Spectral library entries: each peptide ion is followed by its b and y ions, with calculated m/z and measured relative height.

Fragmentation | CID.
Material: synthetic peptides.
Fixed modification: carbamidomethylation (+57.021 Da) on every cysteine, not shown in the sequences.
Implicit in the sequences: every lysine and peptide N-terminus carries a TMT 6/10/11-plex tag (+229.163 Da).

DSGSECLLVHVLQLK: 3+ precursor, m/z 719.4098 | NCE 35
345.197 20 b1
376.276 330 y1
432.229 10 b2
483.819 200 y6^2
489.360 500 y2
533.353 50 y7^2
576.283 20 b4
589.895 20 y8^2
617.418 450 y3
646.437 10 y9^2
664.329 999 b10^2
705.325 90 b5
726.452 20 y10^2
730.502 909 y4
770.406 270 b12^2
829.571 400 y5
834.435 470 b13^2
863.000 10 y13^2
865.356 100 b6
890.977 340 b14^2
906.516 30 y14^2
966.630 300 y6
978.440 190 b7
1065.698 60 y7
1091.524 220 b8
1190.592 490 b9

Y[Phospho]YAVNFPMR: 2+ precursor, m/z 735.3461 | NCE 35
306.159 30 y2
403.212 569 y3
473.200 280 b1
550.281 749 y4
636.263 180 b2
664.324 669 y5
707.300 529 b3
763.392 240 y6
806.369 679 b4
834.429 170 y7
920.412 999 b5
997.492 420 y8
1067.480 889 b6
1164.533 30 b7
1295.573 250 b8

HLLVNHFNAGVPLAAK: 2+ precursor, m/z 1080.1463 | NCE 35
367.229 80 b1
376.276 110 y1
447.313 130 y2
480.313 140 b2
518.350 110 y3
593.397 250 b3
602.843 10 b8^2
631.434 20 y4
638.362 10 b9^2
666.872 40 b10^2
692.466 220 b4
716.407 40 b11^2
728.487 999 y5
806.509 190 b5
821.475 10 b13^2
827.555 60 y6
840.493 20 y14^2
884.577 190 y7
897.035 50 y15^2
943.568 180 b6
955.614 120 y8
1069.657 80 y9
1090.636 70 b7
1204.679 100 b8
1216.725 200 y10
1275.716 140 b9
1332.737 100 b10
1353.784 150 y11
1431.806 509 b11
1467.827 200 y12
1566.895 80 y13
1641.943 40 b13
1679.979 60 y14
1712.980 50 b14
1784.017 60 b15
1793.063 30 y15